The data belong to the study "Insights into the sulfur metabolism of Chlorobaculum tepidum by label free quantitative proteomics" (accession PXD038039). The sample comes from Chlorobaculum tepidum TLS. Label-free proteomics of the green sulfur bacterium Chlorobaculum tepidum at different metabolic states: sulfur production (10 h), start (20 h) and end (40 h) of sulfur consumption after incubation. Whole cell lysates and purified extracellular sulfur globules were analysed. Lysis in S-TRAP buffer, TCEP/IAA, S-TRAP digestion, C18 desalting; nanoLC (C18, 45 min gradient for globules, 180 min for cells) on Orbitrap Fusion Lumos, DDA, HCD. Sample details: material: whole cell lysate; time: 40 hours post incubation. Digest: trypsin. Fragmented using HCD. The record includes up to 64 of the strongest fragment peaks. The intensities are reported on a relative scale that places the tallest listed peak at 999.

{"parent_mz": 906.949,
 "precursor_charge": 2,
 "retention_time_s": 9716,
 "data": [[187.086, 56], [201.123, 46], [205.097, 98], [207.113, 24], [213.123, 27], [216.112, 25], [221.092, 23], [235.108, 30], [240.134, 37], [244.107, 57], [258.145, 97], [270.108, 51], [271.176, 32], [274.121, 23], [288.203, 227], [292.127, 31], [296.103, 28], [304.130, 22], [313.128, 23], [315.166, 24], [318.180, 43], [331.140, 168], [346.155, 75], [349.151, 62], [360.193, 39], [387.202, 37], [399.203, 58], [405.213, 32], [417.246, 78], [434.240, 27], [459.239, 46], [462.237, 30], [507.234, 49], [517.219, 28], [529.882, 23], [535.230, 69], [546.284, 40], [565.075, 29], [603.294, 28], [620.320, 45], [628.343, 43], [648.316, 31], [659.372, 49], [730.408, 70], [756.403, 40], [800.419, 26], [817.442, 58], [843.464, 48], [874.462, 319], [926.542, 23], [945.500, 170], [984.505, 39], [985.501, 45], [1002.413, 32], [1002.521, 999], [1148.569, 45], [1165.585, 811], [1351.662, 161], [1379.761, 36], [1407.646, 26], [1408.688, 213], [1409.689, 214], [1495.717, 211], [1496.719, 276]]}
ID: FGISGWYGAGSALEELR
Estimated confidence: secure, 99%
Calculated mass: 1811.8842 Da
Explained intensity: 84%
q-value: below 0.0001
Source protein: Phosphoenolpyruvate carboxylase (ppc, Q8KBZ2)
Stretches of unproven order: F1-G2, L16-R17
Fragment matches: 288.20 is y2 +LR, 417.25 is y3 +E, 546.28 is y4 +E, 659.37 is y5 +L, 730.41 is y6 +A, 817.44 is y7 +S, 874.46 is y8 +G, 945.50 is y9 +A, 1002.52 is y10 +G, 1165.59 is y11 +Y, 1351.66 is y12 +W, 1408.69 is y13 +G, 1495.72 is y14 +S, 205.10 is b2 +FG, 318.18 is b3 +I, 405.21 is b4 +S, 462.24 is b5 +G, 648.32 is b6 +W, 271.18 is y2-NH3, 800.42 is y7-NH3, 984.51 is y10-H2O, 985.50 is y10-NH3, 187.09 is b2-H2O, 387.20 is b4-H2O, 434.24 is a5, 620.32 is a6, 201.12 is internal IS, 216.11 is internal GW-CO, 221.09 is internal YG, 240.13 is internal GIS-H2O, 244.11 is internal GW, 258.15 is internal GIS, 292.13 is internal YGA, 313.13 is internal SGW-H2O, 315.17 is internal GISG, 331.14 is internal SGW, 349.15 is internal YGAG, 1409.69 is y13 isotope, 1496.72 is y14 isotope